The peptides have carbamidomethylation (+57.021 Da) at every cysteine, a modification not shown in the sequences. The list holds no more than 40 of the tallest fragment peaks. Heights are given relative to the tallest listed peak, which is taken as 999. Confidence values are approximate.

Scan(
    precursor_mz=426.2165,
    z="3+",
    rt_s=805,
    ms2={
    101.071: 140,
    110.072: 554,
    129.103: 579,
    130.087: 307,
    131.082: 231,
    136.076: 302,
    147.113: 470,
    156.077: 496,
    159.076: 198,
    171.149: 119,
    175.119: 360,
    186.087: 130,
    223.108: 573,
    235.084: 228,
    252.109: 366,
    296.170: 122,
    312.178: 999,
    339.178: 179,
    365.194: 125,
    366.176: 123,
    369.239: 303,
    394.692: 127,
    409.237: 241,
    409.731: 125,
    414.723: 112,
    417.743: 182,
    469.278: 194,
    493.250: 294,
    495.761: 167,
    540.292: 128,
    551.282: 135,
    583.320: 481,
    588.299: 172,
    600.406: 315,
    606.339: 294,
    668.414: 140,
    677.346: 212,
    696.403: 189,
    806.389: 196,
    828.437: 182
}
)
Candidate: TGQALEHLDHR (prob. 99%)
Modified residues: none
Calculated monoisotopic mass: 1275.6320 Da
Mass error: -3.4 ppm
Backbone bonds with an ion: 8 of 10
From protein: Outer dynein arm-docking complex subunit 3 (ODAD3, A5D8V7)
Species: Homo sapiens
Observed mass: 1275.628 Da
Residues whose order the peaks leave open: A4-L5, L8-D9
Peaks accounted for:
y2	312.178
immonium H	110.072
y1	175.119
a2	131.082
y5	677.346
b2	159.076
y6	806.389
y5++	339.178
y10++	588.299
y8++	495.761
immonium Q	101.071
y9-NH3++	551.282
y4	540.292
y6-H2O++	394.692
internal HLD	366.176

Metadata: Sample species: Homo sapiens. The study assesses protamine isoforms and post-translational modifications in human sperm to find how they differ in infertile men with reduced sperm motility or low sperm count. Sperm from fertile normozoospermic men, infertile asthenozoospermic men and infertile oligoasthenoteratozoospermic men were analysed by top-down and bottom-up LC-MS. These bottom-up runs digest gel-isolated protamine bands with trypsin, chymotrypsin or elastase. Proteins were cut into peptides with trypsin. The spectra were recorded on Orbitrap Fusion Lumos.